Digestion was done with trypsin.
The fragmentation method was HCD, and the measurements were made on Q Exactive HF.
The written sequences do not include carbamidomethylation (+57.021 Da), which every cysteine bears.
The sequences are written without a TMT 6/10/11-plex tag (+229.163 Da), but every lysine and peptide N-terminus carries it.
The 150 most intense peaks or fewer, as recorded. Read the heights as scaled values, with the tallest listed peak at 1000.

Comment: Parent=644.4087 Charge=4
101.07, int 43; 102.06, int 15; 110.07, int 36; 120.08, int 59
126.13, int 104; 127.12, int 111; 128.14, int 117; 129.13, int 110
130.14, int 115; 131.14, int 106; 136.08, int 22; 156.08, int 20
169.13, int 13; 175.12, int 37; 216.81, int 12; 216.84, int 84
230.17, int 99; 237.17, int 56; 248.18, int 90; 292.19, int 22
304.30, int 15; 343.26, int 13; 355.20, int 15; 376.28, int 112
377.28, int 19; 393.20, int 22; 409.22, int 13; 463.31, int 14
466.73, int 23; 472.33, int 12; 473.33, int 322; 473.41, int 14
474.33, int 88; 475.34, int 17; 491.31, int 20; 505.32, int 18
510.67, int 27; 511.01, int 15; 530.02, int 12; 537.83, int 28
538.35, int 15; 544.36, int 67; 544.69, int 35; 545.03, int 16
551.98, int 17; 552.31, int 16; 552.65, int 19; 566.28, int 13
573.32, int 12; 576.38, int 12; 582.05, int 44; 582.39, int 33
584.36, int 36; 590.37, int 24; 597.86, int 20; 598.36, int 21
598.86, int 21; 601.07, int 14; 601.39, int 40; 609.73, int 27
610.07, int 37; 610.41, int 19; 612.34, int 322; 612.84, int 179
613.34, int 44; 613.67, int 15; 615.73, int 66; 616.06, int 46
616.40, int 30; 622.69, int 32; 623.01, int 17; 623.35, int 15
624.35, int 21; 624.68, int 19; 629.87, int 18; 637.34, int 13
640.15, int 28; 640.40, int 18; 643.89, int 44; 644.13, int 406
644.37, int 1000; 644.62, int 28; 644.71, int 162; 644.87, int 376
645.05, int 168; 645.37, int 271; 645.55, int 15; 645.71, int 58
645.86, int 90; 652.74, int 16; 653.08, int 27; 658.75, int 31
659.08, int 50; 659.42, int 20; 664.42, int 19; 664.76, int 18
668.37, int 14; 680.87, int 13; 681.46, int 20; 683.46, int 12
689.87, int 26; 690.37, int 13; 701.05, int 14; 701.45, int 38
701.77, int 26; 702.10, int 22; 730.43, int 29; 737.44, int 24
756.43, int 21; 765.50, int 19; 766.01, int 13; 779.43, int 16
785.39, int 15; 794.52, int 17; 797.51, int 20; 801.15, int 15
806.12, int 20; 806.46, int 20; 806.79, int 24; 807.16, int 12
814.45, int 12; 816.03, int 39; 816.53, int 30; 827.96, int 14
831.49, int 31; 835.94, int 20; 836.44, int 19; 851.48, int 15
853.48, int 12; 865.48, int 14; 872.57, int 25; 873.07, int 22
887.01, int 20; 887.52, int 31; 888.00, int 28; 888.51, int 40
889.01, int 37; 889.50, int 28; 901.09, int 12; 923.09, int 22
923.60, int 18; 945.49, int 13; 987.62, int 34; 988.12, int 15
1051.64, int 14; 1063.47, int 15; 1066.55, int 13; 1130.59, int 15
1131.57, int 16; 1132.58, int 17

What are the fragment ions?
Imm-Q = 101.07; Imm-E = 102.06; Imm-F = 120.08; reporter = 126.13; reporter = 127.12; reporter = 128.14; reporter = 129.13; reporter = 130.14; reporter = 131.14; cleaved tag = 230.17; y2(2+) = 237.17; y1 = 376.28; y1 isotope = 377.28; y2 = 473.33; y2 isotope = 474.33; y2 2nd isotope = 475.34; b7(3+) = 510.67; b7(3+) isotope = 511.01; b8(3+) = 544.36; b8(3+) isotope = 544.69; b8(3+) 2nd isotope = 545.03; b9(3+) = 582.05; b9(3+) isotope = 582.39; y3-17 = 584.36; y3 = 601.39; b10(3+) = 615.73; b10(3+) isotope = 616.06; b10(3+) 2nd isotope = 616.40; precursor-17(4+) = 640.15; precursor-17(4+) isotope = 640.40; b11(3+) = 658.75; b11(3+) isotope = 659.08; b11(3+) 2nd isotope = 659.42; y4 = 730.43; b7(2+) = 765.50; y5-17 = 814.45; b8(2+) = 816.03; b8(2+) isotope = 816.53; y5 = 831.49; b9(2+) = 872.57; b9(2+) isotope = 873.07; b10(2+) = 923.09; b10(2+) isotope = 923.60; b11(2+) = 987.62; b11(2+) isotope = 988.12; b12(2+) = 1051.64

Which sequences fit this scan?
KFEKPVLTLTEQPK (confidence 0.99)

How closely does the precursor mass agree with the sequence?
The m/z should be 644.4065 in theory, so the error is +3.5 ppm.